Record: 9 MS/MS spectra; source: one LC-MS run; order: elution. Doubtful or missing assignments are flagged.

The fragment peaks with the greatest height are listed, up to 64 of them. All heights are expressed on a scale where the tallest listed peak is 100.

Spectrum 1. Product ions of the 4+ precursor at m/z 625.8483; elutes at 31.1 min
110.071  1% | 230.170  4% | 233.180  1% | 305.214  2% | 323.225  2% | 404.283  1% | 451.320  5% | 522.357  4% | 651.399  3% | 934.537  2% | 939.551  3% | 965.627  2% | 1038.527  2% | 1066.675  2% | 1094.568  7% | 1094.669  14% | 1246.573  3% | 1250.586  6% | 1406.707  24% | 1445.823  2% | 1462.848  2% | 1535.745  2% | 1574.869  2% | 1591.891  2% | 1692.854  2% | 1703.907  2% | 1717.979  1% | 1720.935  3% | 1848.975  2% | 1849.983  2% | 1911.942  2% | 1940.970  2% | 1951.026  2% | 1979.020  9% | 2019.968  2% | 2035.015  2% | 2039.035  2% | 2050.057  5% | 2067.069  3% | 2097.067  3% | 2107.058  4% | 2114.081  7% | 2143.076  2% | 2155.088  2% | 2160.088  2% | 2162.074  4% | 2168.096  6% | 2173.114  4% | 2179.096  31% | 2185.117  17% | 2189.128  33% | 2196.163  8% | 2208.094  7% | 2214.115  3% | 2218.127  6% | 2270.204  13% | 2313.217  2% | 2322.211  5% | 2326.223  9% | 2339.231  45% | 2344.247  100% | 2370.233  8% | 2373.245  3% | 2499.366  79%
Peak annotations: y1 at 451.320; y2 at 522.357; y3 at 651.399; y6 at 1038.527; y9 at 1406.707; y10 at 1535.745; b1 at 404.283; b3 at 965.627; b4 at 1094.669; b7 at 1462.848; b8 at 1591.891; b9 at 1720.935; b10 at 1849.983; b11 at 1979.020; b12 at 2050.057; b7-NH3 at 1445.823; b8-NH3 at 1574.869; b9-NH3 at 1703.907; a4 at 1066.675; a11 at 1951.026; whole tag at 305.214
What it could be: {"[+304.2071]-VK[+304.2071]EEPRDEEEEAK[+304.2071]": 0.99}
Mods: a TMTpro tag on the N-terminus, a TMTpro tag on K2 and a TMTpro tag on K13
Calculated monoisotopic mass: 2499.3638 Da
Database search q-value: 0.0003
Order not fixed by the main ion series: K2-E3, P5-D7

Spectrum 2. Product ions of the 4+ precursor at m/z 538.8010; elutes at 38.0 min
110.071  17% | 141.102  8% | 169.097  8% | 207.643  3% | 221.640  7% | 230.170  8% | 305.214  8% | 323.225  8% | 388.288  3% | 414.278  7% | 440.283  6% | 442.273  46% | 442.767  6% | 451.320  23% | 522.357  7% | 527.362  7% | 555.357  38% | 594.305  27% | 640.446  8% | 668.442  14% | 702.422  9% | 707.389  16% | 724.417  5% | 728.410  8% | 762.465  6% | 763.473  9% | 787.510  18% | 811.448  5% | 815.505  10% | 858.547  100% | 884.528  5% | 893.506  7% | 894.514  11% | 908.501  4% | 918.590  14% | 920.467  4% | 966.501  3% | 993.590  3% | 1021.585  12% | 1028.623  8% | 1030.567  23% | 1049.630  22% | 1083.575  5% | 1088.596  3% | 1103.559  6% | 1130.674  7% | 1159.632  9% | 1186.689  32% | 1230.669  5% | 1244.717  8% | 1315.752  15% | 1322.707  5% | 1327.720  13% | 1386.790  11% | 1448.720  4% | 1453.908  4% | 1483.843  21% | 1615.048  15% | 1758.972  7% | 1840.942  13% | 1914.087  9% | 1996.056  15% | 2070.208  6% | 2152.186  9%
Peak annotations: no assignments
What it could be: unidentified

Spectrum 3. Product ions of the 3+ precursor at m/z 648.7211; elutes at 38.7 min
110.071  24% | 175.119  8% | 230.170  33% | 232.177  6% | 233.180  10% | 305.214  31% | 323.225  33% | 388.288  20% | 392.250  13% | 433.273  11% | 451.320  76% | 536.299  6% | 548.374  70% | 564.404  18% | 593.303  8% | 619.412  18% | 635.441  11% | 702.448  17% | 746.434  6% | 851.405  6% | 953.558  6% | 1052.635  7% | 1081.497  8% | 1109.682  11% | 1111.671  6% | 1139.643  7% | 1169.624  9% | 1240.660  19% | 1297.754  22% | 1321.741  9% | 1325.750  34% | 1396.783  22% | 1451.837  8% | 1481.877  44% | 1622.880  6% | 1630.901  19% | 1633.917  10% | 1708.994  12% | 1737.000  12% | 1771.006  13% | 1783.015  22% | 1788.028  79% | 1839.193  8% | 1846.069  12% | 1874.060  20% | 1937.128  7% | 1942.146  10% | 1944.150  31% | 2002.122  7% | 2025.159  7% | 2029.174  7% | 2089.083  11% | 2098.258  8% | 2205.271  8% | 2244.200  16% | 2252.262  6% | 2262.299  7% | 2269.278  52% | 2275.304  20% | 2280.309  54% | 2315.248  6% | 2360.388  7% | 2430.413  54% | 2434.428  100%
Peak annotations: y1 at 451.320; y2 at 548.374; y3 at 619.412; b1 at 392.250; b4 at 1052.635; b6 at 1325.750; b7 at 1396.783; a6 at 1297.754; parent at 1944.150; whole tag at 305.214
What it could be: {"[+304.2071]-SK[+304.2071]NNSWAPK[+304.2071]": 0.80}
Probably mixed in: [+304.2071]-TSPSK[+304.2071]PSSAPALRPGPK[+304.2071], 4+, precursor 648.39. Ions: y4 at 702.448; b5 at 1109.682; b9 at 1451.837; y12 at 1481.877; y15 at 2098.258

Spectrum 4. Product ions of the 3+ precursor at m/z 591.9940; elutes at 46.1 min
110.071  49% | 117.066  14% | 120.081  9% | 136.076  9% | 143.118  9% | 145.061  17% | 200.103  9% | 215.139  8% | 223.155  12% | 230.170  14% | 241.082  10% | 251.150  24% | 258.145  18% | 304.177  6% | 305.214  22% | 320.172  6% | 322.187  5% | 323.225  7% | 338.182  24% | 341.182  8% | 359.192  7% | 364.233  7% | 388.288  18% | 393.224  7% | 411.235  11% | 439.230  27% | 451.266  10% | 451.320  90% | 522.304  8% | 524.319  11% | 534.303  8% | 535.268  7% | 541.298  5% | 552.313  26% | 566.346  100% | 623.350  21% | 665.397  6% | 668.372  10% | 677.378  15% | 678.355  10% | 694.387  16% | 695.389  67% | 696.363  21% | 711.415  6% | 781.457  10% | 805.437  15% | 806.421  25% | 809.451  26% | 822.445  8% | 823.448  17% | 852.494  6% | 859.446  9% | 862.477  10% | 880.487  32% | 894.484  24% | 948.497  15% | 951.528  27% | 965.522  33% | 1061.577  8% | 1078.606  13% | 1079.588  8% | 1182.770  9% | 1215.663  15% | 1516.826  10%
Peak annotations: no assignments
What it could be: no peptide assigned

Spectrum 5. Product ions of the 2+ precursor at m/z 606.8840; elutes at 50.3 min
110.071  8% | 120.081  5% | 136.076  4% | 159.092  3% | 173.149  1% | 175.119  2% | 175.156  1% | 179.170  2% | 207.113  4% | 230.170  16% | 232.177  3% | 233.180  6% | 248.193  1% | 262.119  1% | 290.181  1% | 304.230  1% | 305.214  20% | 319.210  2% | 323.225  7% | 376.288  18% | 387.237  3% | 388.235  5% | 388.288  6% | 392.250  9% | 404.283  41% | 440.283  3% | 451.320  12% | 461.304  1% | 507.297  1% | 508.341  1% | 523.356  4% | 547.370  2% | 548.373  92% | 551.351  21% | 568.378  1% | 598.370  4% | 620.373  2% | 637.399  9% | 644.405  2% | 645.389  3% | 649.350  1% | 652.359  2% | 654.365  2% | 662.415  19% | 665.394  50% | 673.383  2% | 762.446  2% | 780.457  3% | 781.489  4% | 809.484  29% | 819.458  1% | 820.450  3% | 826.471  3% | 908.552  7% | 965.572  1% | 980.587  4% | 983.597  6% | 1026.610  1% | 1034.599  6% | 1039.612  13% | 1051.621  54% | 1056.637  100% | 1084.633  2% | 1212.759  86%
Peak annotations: no assignments
What it could be: unassigned

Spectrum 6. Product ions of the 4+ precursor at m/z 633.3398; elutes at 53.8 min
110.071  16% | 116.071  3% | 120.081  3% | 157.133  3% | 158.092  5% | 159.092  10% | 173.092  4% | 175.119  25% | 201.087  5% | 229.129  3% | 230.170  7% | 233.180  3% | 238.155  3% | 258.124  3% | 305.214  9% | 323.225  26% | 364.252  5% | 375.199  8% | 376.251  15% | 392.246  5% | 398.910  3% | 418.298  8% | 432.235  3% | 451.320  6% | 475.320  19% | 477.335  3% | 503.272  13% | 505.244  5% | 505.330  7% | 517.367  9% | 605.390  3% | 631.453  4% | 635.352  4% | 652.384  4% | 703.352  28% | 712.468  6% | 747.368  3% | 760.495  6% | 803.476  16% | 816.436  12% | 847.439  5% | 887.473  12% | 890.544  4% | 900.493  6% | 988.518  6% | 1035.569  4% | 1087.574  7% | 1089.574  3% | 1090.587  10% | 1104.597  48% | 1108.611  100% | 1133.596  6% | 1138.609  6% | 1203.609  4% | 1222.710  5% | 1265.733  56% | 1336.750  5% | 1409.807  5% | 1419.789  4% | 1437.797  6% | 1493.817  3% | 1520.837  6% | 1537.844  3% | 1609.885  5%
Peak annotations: no assignments
What it could be: no reliable match

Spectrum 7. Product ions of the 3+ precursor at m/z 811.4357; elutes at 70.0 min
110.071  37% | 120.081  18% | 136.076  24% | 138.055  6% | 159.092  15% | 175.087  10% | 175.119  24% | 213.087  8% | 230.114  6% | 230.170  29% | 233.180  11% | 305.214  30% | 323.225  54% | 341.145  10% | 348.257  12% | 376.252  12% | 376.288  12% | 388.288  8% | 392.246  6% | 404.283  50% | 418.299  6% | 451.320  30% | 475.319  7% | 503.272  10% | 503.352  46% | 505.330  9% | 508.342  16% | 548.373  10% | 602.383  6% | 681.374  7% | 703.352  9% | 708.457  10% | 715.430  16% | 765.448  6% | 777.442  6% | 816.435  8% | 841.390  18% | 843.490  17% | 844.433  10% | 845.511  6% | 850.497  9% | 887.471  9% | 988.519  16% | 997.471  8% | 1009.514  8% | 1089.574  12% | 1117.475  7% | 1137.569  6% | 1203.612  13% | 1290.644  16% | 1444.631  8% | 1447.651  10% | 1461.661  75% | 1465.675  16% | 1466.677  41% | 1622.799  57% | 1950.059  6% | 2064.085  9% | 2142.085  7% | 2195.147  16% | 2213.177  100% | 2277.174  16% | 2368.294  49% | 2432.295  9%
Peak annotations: no assignments
What it could be: unidentified

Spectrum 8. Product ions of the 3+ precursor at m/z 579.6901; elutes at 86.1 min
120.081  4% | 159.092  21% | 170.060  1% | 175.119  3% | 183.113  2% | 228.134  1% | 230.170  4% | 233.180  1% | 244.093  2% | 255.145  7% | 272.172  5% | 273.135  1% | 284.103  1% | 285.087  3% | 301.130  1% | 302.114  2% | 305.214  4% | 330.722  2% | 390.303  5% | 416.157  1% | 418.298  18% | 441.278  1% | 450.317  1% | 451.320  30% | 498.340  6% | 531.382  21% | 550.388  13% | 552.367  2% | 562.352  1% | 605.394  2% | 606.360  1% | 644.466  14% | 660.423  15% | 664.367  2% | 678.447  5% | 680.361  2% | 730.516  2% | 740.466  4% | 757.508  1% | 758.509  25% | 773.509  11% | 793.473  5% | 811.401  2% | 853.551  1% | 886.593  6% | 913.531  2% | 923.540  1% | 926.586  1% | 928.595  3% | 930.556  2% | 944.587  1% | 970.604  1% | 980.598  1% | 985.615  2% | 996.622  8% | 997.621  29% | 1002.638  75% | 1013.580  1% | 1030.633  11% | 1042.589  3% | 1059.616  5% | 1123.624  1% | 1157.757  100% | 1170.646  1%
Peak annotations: y1 at 451.320; y2 at 550.388; y3 at 678.447; y4 at 793.473; b1 at 418.298; b2 at 531.382; b3 at 644.466; b4 at 758.509; b5 at 944.587; b6 at 1059.616; b5-H2O at 926.586; b6-NH3 at 1042.589; b7-NH3 at 1170.646; a1 at 390.303; a4 at 730.516; internal-NWD at 416.157; Imm-W at 159.092; whole tag at 305.214
What it could be: {"[+304.2071]-IILNWDQVK[+304.2071]": 0.99}
Mods: a TMTpro tag on the N-terminus and a TMTpro tag on K9
Calculated monoisotopic mass: 1736.0482 Da
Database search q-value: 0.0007
Order not fixed by the main ion series: none

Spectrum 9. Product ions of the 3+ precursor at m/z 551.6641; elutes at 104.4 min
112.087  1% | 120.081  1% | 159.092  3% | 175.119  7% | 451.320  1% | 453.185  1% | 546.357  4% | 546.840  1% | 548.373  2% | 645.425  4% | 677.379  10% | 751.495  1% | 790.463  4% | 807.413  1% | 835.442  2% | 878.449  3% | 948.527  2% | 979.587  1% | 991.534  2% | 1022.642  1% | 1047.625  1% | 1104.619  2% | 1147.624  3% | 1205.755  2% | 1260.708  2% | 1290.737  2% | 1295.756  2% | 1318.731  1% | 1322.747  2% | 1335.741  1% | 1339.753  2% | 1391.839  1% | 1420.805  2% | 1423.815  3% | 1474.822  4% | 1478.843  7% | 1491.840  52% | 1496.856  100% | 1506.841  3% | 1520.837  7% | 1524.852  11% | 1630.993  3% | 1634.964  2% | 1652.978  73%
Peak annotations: no assignments
What it could be: unassigned

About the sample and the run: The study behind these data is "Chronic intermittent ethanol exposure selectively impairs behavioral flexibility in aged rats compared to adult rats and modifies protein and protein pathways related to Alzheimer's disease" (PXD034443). Sample source (organism): Rattus norvegicus. Recorded for this sample: material: hippocampus; time: young adult (8 weeks old at start); tmt mix: ethanol gavage and water gavage rats; fraction: 18. Peptides were produced with trypsin as the protease. The mass spectrometer was Q Exactive HF.